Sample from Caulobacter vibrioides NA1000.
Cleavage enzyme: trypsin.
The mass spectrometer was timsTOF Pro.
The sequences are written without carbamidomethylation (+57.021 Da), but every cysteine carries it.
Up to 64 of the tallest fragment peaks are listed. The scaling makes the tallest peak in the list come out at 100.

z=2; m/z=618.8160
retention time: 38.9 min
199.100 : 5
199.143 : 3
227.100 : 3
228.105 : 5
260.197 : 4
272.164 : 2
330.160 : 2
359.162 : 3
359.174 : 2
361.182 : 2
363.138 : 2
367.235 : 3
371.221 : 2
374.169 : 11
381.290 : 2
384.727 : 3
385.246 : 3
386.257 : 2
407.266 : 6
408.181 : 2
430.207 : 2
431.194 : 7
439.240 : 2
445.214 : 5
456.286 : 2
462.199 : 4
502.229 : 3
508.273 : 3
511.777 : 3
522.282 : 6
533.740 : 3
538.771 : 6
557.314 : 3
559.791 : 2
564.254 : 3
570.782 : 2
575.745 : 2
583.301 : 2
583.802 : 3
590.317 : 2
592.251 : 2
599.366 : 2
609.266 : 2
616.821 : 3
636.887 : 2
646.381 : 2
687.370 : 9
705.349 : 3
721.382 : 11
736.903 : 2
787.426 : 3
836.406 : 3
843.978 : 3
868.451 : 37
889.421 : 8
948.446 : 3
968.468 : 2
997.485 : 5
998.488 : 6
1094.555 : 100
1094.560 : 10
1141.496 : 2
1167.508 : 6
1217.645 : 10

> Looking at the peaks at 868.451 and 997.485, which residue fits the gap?
Delta = 129.034; match: glutamate (E) (residue mass 129.043).

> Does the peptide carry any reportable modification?
Nope.

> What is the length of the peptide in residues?
12 amino acid residues.

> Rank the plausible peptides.
1. AAPEFGAADFLK	99%

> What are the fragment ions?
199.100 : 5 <?>
199.143 : 3 <?>
227.100 : 3 <int. PE>
228.105 : 5 <?>
260.197 : 4 <y(2)>
272.164 : 2 <?>
330.160 : 2 <?>
359.162 : 3 <?>
359.174 : 2 <?>
361.182 : 2 <?>
363.138 : 2 <?>
367.235 : 3 <?>
371.221 : 2 <?>
374.169 : 11 <int. PEF>
381.290 : 2 <?>
384.727 : 3 <?>
385.246 : 3 <?>
386.257 : 2 <?>
407.266 : 6 <y(3)>
408.181 : 2 <?>
430.207 : 2 <?>
431.194 : 7 <int. PEFG>
439.240 : 2 <?>
445.214 : 5 <?>
456.286 : 2 <?>
462.199 : 4 <?>
502.229 : 3 <int. PEFGA>
508.273 : 3 <?>
511.777 : 3 <?>
522.282 : 6 <y(4)>
533.740 : 3 <?>
538.771 : 6 <y(10)-H2O²⁺>
557.314 : 3 <?>
559.791 : 2 <?>
564.254 : 3 <?>
570.782 : 2 <?>
575.745 : 2 <?>
583.301 : 2 <y(11)²⁺>
583.802 : 3 <y(11)²⁺ M+1>
590.317 : 2 <?>
592.251 : 2 <?>
599.366 : 2 <?>
609.266 : 2 <?>
616.821 : 3 <?>
636.887 : 2 <?>
646.381 : 2 <?>
687.370 : 9 <?>
705.349 : 3 <?>
721.382 : 11 <y(7)>
736.903 : 2 <?>
787.426 : 3 <?>
836.406 : 3 <?>
843.978 : 3 <?>
868.451 : 37 <y(8)>
889.421 : 8 <?>
948.446 : 3 <?>
968.468 : 2 <?>
997.485 : 5 <y(9)>
998.488 : 6 <y(9) M+1>
1094.555 : 100 <y(10)>
1094.560 : 10 <?>
1141.496 : 2 <?>
1167.508 : 6 <?>
1217.645 : 10 <?>

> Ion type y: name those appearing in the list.
y2, y3, y4, y7, y8, y9, y10 and y11.

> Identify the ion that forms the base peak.
m/z 1094.555 is identified as y(10), representing the last 10 residues (PEFGAADFLK), charge 1+.

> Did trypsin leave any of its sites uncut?
None present.

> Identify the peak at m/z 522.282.
The ion observed at m/z 522.282 is y(4). It represents the last 4 residues (DFLK), charge 1+.